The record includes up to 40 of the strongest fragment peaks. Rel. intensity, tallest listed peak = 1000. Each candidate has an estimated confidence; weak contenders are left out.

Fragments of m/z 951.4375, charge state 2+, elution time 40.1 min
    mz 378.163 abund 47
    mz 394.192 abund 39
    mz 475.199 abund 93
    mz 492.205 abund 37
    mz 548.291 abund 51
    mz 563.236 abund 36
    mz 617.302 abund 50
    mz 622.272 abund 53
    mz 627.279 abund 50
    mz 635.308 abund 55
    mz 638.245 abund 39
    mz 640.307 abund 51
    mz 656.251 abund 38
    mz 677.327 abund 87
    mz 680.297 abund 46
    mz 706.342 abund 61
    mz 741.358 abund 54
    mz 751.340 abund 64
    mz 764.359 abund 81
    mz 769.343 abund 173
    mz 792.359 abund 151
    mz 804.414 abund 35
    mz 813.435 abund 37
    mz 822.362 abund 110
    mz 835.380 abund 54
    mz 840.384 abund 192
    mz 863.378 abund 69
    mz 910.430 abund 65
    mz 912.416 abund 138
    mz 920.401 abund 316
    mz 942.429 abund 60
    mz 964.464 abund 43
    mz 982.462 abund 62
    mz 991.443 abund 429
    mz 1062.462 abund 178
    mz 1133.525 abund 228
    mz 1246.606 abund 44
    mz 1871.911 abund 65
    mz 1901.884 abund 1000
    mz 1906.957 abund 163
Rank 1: FQ(+0.98)TDYLAAAGADESWGAK
Estimated probability: 0.95
Not ruled out: n/a
Formula: C85H120N20O30
Calculated monoisotopic mass: 1900.8479 Da
Precursor mass error: +6.6 ppm
Bonds covered: 10 of 17
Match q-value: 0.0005
From protein: TonB-linked outer membrane protein, SusC/RagA family (SAMN05444388_10228, A0A1M5IBV6)
Location: 274-291
Precursor neutral mass: 1900.860 Da
Order taken from the database: F1-T3, D4-Y5, S14-K18
What each peak is: 991.443 (y10) | 920.401 (y9) | 1133.525 (y12) | 840.384 (b7) | 769.343 (b6) | 792.359 (y7) | 822.362 (b7-H2O) | 677.327 (y6) | 863.378 (y8) | 751.340 (b6-H2O) | 982.462 (b9) | 942.429 (prec-H2O^2+) | 548.291 (y5) | 378.163 (b3) | 1246.606 (y13) | 638.245 (b5-H2O) | 656.251 (b5)

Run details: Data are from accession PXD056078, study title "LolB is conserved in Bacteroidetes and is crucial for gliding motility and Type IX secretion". Sample from Flavobacterium johnsoniae. Protein cleavage by trypsin. The mass spectrometer used for acquisition was timsTOF Pro.